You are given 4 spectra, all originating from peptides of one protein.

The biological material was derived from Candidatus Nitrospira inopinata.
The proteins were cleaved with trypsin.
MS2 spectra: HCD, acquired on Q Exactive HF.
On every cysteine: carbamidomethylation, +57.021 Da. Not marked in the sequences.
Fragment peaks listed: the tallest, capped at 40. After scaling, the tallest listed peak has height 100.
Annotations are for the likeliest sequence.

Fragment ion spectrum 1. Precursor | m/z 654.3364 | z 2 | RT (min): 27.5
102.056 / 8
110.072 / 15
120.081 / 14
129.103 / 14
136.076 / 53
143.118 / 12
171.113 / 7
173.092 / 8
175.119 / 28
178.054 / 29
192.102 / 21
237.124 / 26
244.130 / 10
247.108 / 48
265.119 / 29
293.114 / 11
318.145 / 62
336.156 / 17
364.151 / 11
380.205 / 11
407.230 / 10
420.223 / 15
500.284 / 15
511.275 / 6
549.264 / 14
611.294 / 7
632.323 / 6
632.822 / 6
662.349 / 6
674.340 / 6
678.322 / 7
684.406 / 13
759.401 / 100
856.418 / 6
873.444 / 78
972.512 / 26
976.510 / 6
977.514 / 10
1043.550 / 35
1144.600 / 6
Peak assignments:
175.119	y1 +R
420.223	y4 +SAS
662.349	y6 +LE
380.205	y7 2+ +P
873.444	y8 +N
972.512	y9 +V
1043.550	y10 +A
1144.600	y11 +T
265.119	b2 +YT
336.156	b3 +A
549.264	b5 +VN
759.401	b7 +PL
856.418	y8-NH3
247.108	b2-H2O
318.145	b3-H2O
237.124	a2
143.118	int(AV-CO)
171.113	int(AV)
173.092	int(TA)
102.056	immonium E
136.076	immonium Y
Candidate: YTAVNPLESASR
Certainty: confident

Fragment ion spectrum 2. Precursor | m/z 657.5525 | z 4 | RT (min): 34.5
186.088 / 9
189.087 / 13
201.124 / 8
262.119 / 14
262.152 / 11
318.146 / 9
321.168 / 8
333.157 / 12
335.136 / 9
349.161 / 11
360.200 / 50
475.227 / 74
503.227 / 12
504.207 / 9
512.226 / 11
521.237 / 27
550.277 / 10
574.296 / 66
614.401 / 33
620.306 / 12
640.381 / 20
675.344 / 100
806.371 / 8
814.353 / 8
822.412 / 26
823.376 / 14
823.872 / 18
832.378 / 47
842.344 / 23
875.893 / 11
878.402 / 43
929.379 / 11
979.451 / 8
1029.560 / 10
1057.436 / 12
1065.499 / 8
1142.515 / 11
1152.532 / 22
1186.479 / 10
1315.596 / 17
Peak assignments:
360.200	y3 +NAR
475.227	y4 +D
574.296	y5 +V
675.344	y6 +T
822.412	y7 +F
1065.499	y9 +NE
1152.532	y10 +S
1315.596	y11 +Y
832.378	y15 2+
875.893	y16 2+ +S
189.087	b2 +TS
521.237	b5 +FNA
620.306	b6 +V
806.371	b8 +EG
823.376	y15-H2O 2+
823.872	y15-NH3 2+
318.146	b3-H2O
503.227	b5-H2O
504.207	b5-NH3
186.088	int(NA)
201.124	int(TV)
262.119	int(FN)
333.157	int(FNA)
349.161	int(PGGH)
512.226	int(PGGHY)
Candidate: TSFNAVEGASPGGHYSNEFTVDNAR
Certainty: confident

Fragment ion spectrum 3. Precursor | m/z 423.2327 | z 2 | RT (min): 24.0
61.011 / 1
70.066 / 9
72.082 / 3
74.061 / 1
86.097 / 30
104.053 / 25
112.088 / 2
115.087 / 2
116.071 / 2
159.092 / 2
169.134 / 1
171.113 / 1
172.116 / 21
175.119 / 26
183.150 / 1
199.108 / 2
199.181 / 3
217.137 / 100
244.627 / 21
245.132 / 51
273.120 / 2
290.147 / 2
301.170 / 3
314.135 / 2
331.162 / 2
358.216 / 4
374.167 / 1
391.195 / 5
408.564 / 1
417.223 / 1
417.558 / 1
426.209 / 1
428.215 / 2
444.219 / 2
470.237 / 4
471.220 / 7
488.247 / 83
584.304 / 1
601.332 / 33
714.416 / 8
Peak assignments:
175.119	y1 +R
290.147	y2 +D
391.195	y3 +T
488.247	y4 +P
244.627	y4 2+
601.332	y5 +L
301.170	y5 2+
714.416	y6 +L
245.132	b2 +ML
358.216	b3 +L
273.120	y2-NH3
374.167	y3-NH3
470.237	y4-H2O
471.220	y4-NH3
584.304	y5-NH3
217.137	a2
171.113	int(PT-CO)
199.108	int(PT)
314.135	int(PTD)
70.066	immonium P
74.061	immonium T
86.097	immonium L/I
104.053	immonium M
112.088	immonium R-NH3
Candidate: MLLPTDR
Certainty: confident

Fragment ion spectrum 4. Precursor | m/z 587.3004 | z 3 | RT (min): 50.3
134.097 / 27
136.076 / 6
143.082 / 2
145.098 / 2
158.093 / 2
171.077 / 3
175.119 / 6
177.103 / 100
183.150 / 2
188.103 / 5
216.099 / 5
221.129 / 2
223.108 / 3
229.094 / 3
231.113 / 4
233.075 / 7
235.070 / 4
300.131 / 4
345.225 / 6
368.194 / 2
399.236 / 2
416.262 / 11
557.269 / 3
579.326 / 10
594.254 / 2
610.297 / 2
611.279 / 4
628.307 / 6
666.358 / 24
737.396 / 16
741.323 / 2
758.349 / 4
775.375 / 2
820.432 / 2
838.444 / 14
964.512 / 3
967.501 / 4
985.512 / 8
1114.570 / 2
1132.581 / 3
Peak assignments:
175.119	y1 +R
345.225	y3 +GL
416.262	y4 +A
579.326	y5 +Y
666.358	y6 +S
737.396	y7 +A
838.444	y8 +T
985.512	y9 +F
1132.581	y10 +F
216.099	b2 +NT
557.269	b5 +LNN
628.307	b6 +A
775.375	b7 +F
158.093	y1-NH3
399.236	y4-NH3
820.432	y8-H2O
967.501	y9-H2O
1114.570	y10-H2O
610.297	b6-H2O
611.279	b6-NH3
758.349	b7-NH3
188.103	a2
229.094	int(NN)
300.131	int(NNA)
136.076	immonium Y
Candidate: NTLNNAFFTASYAGLR
Certainty: confident

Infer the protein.
Short chain amide porin (NITINOP_2921, A0A0S4KUZ2).

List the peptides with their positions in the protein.
TSFNAVEGASPGGHYSNEFTVDNAR (54-78), MLLPTDR (153-159), NTLNNAFFTASYAGLR (160-175), YTAVNPLESASR (370-381).

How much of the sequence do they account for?
Coverage 14% (60/435 residues).